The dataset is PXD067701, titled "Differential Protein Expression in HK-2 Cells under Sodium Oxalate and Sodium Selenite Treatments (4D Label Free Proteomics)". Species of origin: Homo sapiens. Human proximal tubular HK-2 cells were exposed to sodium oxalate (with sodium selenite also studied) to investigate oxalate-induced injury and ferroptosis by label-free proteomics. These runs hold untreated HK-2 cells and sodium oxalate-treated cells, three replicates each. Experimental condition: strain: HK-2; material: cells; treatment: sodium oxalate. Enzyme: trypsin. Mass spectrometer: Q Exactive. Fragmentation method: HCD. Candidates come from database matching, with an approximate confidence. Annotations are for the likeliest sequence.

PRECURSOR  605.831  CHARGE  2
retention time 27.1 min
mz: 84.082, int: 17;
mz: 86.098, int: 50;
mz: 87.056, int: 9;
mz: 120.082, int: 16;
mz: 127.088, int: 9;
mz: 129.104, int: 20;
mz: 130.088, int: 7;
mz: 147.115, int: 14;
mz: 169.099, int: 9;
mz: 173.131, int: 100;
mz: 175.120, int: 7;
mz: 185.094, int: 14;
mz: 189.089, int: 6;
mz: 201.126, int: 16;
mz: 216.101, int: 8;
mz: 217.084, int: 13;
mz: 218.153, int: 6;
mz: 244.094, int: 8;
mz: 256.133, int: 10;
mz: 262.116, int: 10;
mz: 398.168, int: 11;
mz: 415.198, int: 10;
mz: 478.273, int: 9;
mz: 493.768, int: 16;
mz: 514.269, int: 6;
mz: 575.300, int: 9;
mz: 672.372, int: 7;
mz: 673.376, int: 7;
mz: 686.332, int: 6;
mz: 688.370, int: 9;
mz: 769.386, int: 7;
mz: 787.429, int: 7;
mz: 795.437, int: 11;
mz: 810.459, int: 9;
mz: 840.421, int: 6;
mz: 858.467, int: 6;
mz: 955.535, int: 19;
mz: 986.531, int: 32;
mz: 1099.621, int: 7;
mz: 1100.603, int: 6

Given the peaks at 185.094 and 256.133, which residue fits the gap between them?
The residue matching the gap of 71.039 is alanine (A), residue mass 71.037.

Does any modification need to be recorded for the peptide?
No reportable modification.

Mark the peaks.
  175.120 y1 +R
  688.370 y6
  787.429 y7 +V
  858.467 y8 +A
  955.535 y9 +P
  478.273 y9^2+
  185.094 b2 +SP
  256.133 b3 +A
  86.098 Imm-L/I

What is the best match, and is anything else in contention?
SPAPAVLAEEAR (prob. 0.90)

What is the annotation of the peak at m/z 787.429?
m/z 787.429 is identified as y7, representing the last 7 residues (VLAEEAR), charge 1+.